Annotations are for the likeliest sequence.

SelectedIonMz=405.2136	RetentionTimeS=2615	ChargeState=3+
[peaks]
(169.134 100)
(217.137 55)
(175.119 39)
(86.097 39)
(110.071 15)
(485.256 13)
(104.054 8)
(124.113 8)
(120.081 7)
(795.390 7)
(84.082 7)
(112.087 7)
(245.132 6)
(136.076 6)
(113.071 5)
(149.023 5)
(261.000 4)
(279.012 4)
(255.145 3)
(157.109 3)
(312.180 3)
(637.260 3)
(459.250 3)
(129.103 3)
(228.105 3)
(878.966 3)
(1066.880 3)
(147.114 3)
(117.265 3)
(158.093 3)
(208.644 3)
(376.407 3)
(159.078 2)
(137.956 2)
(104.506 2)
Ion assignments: 217.137: a2+, 175.119: y1+, 86.097: L/I immonium, 110.071: H immonium, 485.256: y7++, 104.054: M immonium, 120.081: F immonium, 795.390: internal-PERQFH, 112.087: R-NH3 immonium, 245.132: b2+, 157.109: y1-H2O+, 312.180: y2+, 459.250: y3+, 158.093: y1-NH3+
Top hit: LMPERQFHR (confidence 0.98)
Modified residues: none | Elemental formula: C53H84N18O13S | Monoisotopic mass: 1212.6186 Da | Backbone bonds with an ion: 4 of 8 | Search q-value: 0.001 | Order not shown by the fragments: L1-M2, P3-Q6

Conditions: Species in the dataset: Leishmania tarentolae and Trypanosoma cruzi cruzi. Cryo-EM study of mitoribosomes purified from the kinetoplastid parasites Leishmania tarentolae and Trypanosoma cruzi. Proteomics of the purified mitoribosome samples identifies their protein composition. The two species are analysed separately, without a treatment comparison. Proteins were proteolysed with trypsin. The mass spectrometer used for acquisition was Q Exactive.